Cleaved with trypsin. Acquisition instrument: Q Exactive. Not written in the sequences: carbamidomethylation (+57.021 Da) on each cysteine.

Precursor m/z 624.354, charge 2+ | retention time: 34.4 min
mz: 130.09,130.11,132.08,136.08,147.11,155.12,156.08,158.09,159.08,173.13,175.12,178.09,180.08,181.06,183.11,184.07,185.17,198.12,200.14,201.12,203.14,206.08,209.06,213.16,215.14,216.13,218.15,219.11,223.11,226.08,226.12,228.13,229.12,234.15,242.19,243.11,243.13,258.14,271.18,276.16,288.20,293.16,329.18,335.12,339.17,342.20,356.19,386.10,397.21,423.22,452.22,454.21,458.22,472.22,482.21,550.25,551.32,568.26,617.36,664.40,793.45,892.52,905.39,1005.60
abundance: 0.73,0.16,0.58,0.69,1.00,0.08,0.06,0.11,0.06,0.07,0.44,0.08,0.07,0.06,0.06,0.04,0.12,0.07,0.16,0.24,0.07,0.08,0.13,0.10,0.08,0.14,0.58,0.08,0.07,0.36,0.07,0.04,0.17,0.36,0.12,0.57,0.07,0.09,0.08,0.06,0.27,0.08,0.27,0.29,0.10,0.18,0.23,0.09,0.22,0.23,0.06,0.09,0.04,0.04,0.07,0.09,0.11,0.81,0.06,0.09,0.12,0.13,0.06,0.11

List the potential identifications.
NQLVELKFEK
Match confidence: confident

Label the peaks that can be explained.
* 130.09 = y1-NH3
* 147.11 = y1
* 226.08 = b2-NH3
* 243.11 = b2
* 258.14 = y2-H2O
* 276.16 = y2
* 339.17 = b3-NH3
* 342.20 = internal LVE
* 356.19 = b3
* 423.22 = y3
* 551.32 = y4
* 664.40 = y5
* 793.45 = y6
* 892.52 = y7
* 1005.60 = y8

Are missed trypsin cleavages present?
1, located after K7.

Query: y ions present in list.
y1, y2, y3, y4, y5, y6, y7 and y8.

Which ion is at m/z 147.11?
m/z 147.11 = y1; the last residue (K), charge 1+.

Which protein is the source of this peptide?
Procollagen C-endopeptidase enhancer 2 (PCOLCE2, A0A9L0S491), residues 189 to 198.